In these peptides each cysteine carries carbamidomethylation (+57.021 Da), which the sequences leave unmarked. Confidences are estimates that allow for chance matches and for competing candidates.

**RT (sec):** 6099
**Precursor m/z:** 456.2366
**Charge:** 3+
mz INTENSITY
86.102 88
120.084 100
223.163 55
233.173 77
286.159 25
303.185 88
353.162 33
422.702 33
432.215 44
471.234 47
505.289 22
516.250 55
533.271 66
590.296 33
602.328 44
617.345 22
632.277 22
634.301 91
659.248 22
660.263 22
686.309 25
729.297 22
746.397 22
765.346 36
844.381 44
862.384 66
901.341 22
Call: LFFPPMTTEQR, 99%
Mods: none
Calculated mass: 1365.6751 Da
Precursor error: +9.4 ppm
Neutral mass: 1365.688 Da
Residues whose order the peaks leave open: L1-P4, Q10-R11
Annotated peaks:
* 233.173 = a2
* 286.159 = y2-NH3
* 303.185 = y2
* 422.702 = y7-H2O 2+
* 432.215 = y3
* 471.234 = y8-H2O 2+
* 505.289 = b4
* 516.250 = y4-NH3
* 533.271 = y4
* 602.328 = b5
* 634.301 = y5
* 765.346 = y6
* 844.381 = y7-H2O
* 862.384 = y7

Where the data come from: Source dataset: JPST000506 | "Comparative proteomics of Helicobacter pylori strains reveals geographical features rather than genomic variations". Conditions of this sample: organism: Helicobacter pylori. The digestion used trypsin.